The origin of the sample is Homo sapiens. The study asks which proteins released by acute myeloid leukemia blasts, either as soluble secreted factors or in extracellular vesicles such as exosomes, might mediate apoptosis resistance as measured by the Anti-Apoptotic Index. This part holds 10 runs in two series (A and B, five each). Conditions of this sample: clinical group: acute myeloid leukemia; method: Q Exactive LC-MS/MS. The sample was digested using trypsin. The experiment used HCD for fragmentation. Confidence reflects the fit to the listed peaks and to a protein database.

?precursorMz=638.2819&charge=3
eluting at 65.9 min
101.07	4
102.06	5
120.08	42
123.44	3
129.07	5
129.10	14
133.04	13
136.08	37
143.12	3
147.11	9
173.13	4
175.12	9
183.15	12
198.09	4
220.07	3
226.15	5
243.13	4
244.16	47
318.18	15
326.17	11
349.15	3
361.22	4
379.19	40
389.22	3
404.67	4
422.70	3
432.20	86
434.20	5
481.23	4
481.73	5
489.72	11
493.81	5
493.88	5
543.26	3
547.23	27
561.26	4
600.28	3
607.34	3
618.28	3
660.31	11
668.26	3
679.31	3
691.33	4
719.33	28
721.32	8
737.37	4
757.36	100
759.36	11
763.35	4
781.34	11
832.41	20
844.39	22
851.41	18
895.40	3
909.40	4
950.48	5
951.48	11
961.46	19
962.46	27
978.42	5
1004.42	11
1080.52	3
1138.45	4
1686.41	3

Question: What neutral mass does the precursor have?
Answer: A neutral mass of 1911.824 Da follows from (m/z − 1.00728) × 3.

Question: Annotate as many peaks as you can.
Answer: [(101.07, "Q immonium"), (120.08, "F immonium"), (129.07, "AG internal"), (133.04, "C(cam) immonium"), (136.08, "Y immonium"), (143.12, "a2"), (175.12, "y1"), (318.18, "b3"), (326.17, "PID internal"), (361.22, "a4"), (379.19, "y6++"), (389.22, "b4"), (422.70, "y7++"), (432.20, "y3"), (543.26, "b6-H2O"), (547.23, "y4"), (561.26, "b6"), (600.28, "b7-H2O"), (618.28, "b7"), (660.31, "y5"), (668.26, "y11-NH3++"), (757.36, "y6"), (763.35, "b8-H2O"), (781.34, "b8"), (844.39, "y7"), (909.40, "b9"), (1004.42, "y8"), (1138.45, "b11-H2O")]

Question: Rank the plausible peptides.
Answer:
  LGFAGDGYQC(cam)SPIDPC(cam)R 0.99

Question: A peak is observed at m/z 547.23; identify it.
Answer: The peak at m/z 547.23 is assigned to y4, which represents the last 4 residues (DPCR), charge 1+.

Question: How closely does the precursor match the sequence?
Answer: That is an error of -0.3 ppm, since the calculated m/z is 638.2821.

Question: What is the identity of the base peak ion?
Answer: The peak at m/z 757.36 is assigned to y6, which represents the last 6 residues (PIDPCR), charge 1+.